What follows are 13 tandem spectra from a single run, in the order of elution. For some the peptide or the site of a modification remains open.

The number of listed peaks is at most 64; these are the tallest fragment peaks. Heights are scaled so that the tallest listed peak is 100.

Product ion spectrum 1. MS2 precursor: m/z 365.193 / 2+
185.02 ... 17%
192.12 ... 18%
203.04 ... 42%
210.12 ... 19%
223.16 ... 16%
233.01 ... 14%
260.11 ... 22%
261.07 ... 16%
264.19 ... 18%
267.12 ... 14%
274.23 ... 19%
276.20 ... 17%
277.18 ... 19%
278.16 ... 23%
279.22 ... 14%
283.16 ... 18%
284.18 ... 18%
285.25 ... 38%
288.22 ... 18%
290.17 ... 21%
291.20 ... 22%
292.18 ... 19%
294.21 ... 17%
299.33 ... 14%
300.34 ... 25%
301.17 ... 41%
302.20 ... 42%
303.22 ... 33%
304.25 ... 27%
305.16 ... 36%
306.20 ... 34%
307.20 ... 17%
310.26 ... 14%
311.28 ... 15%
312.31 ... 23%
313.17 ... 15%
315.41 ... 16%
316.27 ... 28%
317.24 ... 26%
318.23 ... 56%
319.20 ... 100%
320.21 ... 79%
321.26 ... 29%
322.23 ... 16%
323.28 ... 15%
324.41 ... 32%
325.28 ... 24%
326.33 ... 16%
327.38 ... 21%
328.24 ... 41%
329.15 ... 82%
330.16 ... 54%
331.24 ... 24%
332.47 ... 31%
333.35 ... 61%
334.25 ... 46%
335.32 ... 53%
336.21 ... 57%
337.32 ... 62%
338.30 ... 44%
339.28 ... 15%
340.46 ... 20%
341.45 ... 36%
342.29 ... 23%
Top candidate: no confident match
Observed mass: 728.371 Da

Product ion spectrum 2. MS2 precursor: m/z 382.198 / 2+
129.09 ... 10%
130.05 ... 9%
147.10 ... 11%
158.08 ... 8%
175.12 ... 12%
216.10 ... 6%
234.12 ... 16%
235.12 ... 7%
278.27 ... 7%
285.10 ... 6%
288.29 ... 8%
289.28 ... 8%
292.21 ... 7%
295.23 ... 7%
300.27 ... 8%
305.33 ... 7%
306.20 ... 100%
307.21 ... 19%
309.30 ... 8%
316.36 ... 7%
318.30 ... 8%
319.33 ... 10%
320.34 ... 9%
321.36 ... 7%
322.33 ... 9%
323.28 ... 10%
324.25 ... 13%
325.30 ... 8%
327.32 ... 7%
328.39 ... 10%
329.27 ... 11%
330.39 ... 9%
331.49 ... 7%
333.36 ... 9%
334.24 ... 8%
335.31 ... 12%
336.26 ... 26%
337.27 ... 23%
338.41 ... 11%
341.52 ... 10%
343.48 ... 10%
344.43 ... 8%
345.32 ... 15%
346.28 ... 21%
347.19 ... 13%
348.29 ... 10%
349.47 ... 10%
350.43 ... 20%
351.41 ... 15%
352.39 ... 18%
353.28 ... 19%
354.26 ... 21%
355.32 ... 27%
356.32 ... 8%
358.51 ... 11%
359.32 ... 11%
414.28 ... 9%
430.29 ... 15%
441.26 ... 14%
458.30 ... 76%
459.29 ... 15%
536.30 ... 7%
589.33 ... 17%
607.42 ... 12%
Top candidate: not identified
Observed mass: 762.381 Da

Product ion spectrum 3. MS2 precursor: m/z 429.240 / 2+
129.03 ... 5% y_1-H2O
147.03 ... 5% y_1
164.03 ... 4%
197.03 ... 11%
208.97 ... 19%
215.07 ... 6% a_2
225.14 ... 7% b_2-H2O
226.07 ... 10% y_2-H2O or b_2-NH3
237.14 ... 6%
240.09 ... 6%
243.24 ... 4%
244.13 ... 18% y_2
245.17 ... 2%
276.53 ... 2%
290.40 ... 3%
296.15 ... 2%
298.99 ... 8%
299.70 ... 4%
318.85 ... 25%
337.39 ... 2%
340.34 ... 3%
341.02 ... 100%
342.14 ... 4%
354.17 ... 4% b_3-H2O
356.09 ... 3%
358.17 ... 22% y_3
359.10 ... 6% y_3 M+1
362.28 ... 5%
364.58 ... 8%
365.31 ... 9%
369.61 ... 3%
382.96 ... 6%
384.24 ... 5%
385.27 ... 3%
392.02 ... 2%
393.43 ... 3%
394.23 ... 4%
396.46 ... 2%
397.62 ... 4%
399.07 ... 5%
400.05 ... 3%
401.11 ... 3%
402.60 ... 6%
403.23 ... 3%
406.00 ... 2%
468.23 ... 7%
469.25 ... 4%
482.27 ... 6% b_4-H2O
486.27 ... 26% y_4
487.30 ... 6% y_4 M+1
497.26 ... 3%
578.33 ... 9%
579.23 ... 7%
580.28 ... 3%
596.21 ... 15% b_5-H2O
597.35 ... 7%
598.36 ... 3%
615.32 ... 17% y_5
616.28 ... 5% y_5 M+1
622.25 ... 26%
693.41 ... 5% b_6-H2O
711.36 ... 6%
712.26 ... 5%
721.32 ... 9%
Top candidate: ELEKNPK (prob. 0.95)
Intensity explained: 30%; Protein's organism: Trypanosoma cruzi; Observed mass: 856.465 Da

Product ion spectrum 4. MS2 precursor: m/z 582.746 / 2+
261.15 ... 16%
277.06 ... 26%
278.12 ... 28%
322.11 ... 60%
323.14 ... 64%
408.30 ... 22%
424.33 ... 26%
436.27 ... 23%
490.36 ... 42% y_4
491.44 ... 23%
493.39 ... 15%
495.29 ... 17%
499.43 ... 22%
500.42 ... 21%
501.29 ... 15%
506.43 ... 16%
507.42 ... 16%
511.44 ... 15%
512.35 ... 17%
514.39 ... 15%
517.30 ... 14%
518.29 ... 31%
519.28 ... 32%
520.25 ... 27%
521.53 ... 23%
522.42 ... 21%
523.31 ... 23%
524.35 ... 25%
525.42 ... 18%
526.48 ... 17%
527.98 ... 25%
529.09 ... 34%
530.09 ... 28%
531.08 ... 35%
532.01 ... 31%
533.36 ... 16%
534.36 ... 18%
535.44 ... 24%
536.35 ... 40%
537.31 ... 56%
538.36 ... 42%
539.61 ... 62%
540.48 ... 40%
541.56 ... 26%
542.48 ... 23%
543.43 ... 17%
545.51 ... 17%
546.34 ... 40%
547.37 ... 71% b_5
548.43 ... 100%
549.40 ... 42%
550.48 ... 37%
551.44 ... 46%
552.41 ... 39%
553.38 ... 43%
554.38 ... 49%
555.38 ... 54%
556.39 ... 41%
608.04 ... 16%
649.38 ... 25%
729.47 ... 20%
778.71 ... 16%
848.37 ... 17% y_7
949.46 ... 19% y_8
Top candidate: NTTDDQPMDK (prob. 0.65) / something unlisted (prob. 0.35)
Observed mass: 1163.477 Da

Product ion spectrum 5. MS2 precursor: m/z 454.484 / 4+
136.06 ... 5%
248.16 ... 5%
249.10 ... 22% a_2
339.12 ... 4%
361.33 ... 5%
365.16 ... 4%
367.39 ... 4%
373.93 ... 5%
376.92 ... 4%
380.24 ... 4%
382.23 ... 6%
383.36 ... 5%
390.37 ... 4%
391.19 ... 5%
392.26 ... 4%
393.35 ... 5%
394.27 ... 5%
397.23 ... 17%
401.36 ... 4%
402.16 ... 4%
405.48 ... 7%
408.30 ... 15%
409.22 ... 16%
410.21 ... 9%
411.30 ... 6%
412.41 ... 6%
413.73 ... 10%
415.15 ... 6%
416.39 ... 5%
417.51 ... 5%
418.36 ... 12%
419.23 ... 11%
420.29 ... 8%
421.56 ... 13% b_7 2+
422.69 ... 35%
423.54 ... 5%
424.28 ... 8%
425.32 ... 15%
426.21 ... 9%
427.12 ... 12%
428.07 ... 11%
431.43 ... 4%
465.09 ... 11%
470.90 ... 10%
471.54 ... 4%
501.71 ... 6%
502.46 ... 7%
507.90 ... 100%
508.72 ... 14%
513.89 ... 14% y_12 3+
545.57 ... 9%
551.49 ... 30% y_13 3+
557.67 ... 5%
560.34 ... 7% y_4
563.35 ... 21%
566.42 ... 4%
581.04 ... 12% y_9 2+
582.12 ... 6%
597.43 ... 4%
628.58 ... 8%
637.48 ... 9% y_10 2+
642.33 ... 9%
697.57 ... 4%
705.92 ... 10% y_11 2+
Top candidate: YIQHLADREEERQK (prob. 0.45) / YLQHLADREEERQK (prob. 0.45)
The sequence fits with Ile and with Leu.
Observed mass: 1813.907 Da

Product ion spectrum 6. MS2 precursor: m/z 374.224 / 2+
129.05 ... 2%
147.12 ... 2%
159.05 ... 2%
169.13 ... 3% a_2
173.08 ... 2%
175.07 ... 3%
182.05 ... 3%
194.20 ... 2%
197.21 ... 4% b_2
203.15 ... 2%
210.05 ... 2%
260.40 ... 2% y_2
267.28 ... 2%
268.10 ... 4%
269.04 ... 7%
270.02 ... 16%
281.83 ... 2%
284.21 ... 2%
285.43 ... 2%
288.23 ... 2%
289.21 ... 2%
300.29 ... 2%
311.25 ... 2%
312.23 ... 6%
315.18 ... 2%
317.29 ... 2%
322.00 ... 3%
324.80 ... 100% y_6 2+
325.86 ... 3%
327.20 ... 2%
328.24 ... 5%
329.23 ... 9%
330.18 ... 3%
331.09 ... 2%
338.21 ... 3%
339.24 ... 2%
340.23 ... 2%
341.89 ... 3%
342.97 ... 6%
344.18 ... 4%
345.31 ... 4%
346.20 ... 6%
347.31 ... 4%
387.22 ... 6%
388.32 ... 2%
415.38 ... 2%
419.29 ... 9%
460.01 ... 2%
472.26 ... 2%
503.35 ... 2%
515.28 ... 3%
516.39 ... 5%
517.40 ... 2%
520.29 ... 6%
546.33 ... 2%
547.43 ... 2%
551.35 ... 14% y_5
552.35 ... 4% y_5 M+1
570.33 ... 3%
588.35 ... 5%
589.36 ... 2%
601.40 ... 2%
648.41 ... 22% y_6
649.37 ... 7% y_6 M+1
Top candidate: VPGYAIK (prob. 0.60) / something unlisted (prob. 0.40)
Observed mass: 746.433 Da

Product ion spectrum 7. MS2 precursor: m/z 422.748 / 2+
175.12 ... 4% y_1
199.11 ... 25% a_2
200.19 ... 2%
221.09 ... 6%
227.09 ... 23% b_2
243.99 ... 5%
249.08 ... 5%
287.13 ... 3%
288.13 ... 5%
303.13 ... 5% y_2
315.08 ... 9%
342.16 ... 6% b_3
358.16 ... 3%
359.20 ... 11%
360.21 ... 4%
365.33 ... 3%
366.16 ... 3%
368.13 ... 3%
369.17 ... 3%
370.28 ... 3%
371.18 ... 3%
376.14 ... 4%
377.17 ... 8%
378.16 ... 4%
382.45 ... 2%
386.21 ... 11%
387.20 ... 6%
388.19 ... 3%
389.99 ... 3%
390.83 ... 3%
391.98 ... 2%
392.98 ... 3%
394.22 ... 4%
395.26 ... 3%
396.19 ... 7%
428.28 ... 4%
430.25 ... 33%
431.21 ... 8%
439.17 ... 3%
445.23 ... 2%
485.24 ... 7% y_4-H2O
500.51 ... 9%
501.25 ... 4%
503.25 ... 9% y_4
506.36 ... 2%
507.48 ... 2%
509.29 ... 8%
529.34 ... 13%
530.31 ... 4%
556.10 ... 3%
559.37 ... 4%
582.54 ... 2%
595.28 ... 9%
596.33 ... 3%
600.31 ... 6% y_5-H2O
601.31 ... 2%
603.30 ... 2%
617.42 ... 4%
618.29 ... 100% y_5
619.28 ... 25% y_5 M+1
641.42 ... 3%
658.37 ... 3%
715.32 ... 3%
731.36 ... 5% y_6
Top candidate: IIDSIQR (prob. 0.80) / something unlisted (prob. 0.20)
Observed mass: 843.481 Da

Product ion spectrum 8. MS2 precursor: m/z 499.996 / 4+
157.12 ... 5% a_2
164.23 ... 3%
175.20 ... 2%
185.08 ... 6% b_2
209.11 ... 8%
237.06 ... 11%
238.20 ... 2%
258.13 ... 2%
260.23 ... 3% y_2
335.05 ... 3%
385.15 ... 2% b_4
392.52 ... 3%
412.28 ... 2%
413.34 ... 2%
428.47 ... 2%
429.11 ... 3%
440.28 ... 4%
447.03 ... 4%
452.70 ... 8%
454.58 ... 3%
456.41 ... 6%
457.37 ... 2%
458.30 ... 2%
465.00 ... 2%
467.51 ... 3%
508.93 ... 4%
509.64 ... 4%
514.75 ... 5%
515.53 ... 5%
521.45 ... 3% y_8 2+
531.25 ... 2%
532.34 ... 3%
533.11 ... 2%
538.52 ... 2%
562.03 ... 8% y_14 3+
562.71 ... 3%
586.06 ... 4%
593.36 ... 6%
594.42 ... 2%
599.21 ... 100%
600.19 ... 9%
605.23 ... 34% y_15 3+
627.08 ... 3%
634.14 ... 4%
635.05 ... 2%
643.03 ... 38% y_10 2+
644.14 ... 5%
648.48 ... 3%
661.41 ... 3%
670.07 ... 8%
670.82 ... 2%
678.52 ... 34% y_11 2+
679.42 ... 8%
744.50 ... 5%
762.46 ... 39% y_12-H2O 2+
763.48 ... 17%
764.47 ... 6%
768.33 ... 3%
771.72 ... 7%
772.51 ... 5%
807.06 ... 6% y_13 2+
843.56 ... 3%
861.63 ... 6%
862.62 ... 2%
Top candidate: ALEAAWANEEEHEKEIK (prob. 0.95)
Intensity explained: 36%; Protein's organism: Trypanosoma cruzi; Observed mass: 1995.955 Da

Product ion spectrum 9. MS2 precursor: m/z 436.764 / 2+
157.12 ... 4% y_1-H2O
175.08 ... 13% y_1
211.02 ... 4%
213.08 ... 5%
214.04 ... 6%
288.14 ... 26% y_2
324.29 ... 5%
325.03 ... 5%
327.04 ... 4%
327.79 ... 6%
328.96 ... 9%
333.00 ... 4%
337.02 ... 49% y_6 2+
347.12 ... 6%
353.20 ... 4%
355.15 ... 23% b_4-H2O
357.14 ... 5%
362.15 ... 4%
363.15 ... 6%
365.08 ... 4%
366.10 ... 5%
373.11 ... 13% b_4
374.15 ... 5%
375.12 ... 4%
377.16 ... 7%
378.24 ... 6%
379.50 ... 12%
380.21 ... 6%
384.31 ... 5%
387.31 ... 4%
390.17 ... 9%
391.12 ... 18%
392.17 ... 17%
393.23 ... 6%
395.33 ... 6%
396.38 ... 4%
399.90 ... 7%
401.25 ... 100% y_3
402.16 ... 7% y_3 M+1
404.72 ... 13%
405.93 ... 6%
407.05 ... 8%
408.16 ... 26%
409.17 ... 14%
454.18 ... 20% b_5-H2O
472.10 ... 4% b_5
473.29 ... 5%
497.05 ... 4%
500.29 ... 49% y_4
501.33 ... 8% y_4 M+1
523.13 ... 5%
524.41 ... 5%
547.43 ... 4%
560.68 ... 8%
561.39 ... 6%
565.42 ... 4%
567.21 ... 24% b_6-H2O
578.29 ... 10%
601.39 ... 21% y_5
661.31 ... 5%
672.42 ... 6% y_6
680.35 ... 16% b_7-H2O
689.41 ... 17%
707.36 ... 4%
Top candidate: EAATVLLR (prob. 0.95)
Intensity explained: 53%; Protein's organism: Trypanosoma cruzi; Observed mass: 871.513 Da

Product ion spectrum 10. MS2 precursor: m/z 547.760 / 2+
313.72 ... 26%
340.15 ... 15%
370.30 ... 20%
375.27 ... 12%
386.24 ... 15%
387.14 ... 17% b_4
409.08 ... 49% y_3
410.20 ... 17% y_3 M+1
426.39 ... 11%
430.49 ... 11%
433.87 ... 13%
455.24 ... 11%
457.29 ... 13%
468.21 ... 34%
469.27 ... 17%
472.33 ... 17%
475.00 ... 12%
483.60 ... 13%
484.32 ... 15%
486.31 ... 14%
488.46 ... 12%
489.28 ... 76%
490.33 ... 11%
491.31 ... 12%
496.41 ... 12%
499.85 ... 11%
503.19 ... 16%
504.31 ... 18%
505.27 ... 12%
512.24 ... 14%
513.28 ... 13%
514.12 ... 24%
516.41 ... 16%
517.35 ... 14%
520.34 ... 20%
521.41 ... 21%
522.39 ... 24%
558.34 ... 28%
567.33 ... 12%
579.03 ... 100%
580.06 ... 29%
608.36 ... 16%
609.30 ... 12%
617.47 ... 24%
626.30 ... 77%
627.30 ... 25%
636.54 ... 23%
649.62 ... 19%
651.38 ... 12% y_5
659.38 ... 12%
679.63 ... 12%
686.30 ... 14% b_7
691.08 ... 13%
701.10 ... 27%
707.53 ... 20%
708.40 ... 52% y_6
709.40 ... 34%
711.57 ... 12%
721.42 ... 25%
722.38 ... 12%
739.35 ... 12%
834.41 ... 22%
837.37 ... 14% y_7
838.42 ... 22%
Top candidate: GAEEGLESFR (prob. 0.80) / something unlisted (prob. 0.20)
Observed mass: 1093.505 Da

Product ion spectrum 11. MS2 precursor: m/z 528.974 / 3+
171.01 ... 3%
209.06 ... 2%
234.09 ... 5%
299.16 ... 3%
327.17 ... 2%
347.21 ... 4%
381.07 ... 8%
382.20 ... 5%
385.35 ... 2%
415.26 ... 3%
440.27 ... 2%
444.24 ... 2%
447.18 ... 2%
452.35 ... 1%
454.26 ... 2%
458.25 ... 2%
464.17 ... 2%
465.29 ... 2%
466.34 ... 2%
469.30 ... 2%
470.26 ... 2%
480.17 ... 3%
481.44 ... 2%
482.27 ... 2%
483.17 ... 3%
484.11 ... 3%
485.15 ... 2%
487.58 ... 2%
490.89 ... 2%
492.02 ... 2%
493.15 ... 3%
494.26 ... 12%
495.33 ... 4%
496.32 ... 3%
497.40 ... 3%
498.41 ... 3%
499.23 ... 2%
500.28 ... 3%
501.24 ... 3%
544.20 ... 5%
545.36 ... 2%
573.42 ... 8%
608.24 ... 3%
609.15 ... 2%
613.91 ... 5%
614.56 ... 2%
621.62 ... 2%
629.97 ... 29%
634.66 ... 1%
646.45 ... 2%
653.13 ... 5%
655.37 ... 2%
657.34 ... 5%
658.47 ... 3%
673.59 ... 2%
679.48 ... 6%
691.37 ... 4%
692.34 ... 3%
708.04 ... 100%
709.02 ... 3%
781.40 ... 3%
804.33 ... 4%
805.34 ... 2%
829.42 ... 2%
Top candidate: unknown
Observed mass: 1583.900 Da

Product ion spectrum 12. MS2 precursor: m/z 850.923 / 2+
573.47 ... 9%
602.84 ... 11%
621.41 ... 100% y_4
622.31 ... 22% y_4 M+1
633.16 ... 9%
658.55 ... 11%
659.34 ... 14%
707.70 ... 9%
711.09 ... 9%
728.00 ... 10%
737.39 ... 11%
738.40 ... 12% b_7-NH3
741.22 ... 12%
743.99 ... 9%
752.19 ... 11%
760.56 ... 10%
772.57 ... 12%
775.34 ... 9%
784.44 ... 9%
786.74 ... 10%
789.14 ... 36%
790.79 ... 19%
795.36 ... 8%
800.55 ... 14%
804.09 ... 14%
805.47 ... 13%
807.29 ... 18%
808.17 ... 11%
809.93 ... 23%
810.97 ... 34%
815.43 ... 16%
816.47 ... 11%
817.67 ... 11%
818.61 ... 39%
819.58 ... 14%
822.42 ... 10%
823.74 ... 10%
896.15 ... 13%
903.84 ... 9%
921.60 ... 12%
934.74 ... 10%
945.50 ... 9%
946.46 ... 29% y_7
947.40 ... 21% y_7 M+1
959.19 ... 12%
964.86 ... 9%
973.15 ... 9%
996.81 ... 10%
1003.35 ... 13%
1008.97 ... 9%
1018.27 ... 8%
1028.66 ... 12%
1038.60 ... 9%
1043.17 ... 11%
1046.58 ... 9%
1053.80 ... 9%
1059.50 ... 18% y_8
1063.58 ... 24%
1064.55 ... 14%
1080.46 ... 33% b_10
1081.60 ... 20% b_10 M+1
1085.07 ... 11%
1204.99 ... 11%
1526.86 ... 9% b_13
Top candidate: NNLGDQLDPIPWYR (prob. 0.70) / something unlisted (prob. 0.30)
Observed mass: 1699.831 Da

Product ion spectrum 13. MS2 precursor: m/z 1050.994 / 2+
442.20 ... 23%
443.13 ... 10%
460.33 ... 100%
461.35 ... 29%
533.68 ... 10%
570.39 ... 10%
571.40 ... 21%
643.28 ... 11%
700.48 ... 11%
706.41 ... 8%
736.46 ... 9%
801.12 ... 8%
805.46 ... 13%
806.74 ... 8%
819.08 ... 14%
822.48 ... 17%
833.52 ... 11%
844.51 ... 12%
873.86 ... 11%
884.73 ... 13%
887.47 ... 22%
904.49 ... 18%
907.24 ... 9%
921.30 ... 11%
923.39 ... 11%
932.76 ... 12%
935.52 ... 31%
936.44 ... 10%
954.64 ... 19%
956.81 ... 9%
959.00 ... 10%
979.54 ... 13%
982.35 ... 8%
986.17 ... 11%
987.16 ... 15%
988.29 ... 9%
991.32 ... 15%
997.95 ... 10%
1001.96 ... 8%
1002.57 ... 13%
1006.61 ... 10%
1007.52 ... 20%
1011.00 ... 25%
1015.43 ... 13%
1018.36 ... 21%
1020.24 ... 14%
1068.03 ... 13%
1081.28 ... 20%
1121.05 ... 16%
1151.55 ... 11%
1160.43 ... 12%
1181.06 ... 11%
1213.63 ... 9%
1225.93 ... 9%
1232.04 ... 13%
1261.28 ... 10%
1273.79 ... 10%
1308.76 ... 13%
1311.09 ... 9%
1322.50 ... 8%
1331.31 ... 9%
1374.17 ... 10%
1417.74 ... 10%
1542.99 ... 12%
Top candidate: none found
Observed mass: 2099.973 Da

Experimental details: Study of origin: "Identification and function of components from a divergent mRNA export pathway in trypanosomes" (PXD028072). Sample from Trypanosoma cruzi Dm28c. The sample: strain: Dm28c; genotype: wild type. The digesting enzyme was trypsin. Source instrument: LTQ Orbitrap XL ETD. Fragments were measured at unit resolution, so match them within 0.5 m/z.